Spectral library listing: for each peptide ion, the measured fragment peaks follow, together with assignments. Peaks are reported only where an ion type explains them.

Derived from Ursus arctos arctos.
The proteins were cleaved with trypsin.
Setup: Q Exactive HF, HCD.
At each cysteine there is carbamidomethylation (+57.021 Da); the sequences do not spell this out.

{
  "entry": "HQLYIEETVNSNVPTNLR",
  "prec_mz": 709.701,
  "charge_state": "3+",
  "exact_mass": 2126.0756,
  "mass_to_charge": [175.120, 266.126, 542.276, 583.324, 600.348, 655.360, 699.422, 784.400, 813.460, 895.435, 900.495, 913.444, 996.487],
  "int": [30, 14, 17, 13, 100, 28, 20, 23, 25, 23, 24, 26, 27],
  "ion": ["y1+", "b2+", "b4+", "y5-NH3+", "y5+", "b5+", "y6+", "b6+", "y7+", "b7-H2O+", "y8+", "b7+", "b8-H2O+"]
}
Certainty: confident

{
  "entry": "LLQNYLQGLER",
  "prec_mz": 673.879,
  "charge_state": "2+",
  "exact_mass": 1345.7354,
  "mass_to_charge": [101.072, 102.056, 136.076, 175.119, 199.181, 227.176, 242.150, 243.110, 304.161, 355.235, 406.170, 474.270, 551.786, 585.300, 602.326, 715.411, 878.475, 975.496, 992.519, 1103.552, 1120.578],
  "int": [43, 8, 36, 29, 72, 34, 16, 15, 11, 9, 10, 54, 34, 20, 59, 78, 48, 11, 100, 29, 65],
  "ion": ["Q immonium", "E immonium", "Y immonium", "y1+", "a2+", "b2+", "internal-LQ", "internal-QN", "y2+", "b3+", "internal-QNY", "y4+", "y9-H2O++", "y5-NH3+", "y5+", "y6+", "y7+", "y8-NH3+", "y8+", "y9-NH3+", "y9+"]
}
Certainty: confident